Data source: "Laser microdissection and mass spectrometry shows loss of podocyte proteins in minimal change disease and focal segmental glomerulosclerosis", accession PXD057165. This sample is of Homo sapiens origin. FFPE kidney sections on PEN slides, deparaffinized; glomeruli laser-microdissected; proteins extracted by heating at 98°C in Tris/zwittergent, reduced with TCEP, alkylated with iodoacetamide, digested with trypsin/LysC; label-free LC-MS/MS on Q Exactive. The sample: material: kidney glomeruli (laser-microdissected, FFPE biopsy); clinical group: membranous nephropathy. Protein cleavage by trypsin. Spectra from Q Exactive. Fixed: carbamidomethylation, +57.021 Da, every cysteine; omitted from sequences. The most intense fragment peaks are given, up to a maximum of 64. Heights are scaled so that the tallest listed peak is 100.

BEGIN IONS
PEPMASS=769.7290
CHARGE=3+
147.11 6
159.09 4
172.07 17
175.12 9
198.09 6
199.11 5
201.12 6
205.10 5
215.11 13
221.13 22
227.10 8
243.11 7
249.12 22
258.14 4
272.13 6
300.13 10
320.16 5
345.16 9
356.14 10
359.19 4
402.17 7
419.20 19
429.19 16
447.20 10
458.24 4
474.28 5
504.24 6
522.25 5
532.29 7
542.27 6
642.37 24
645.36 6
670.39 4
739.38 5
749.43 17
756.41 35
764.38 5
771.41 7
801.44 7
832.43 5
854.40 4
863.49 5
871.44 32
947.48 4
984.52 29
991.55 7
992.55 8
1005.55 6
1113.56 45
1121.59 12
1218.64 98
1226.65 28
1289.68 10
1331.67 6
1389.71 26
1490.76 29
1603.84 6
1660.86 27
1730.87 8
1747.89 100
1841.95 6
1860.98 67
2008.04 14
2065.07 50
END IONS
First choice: unidentified
Precursor neutral mass: 2306.165 Da